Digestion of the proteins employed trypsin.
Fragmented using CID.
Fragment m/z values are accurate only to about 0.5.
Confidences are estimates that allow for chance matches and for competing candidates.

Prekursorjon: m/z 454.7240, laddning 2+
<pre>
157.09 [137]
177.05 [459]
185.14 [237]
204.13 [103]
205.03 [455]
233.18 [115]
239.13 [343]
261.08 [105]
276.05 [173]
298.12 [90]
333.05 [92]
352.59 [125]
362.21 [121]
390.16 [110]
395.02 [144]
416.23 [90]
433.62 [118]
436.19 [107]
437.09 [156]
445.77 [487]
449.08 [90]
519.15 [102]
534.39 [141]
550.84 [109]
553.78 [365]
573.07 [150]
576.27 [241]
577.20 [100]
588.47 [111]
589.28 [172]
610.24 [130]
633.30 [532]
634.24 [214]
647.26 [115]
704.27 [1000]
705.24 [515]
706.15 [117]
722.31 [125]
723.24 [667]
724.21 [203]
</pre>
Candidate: GFAGWWGK, 0.99
Mods: none | Elemental formula: C46H57N11O9 | Theoretical neutral mass: 907.4341 Da | Precursor error: -0.7 ppm | Share of listed intensity explained: 47% | Bond coverage: 5 of 7 | Order not shown by the fragments: G1-F2, G7-K8
Peak assignments: 177.05 [a2] | 204.13 [y2] | 205.03 [b2] | 276.05 [b3] | 333.05 [b4] | 352.59 [y6(2+)] | 390.16 [y3] | 445.77 [prec-H2O(2+)] | 519.15 [b5] | 576.27 [y4] | 577.20 [y4+i] | 633.30 [y5] | 634.24 [y5+i] | 704.27 [y6]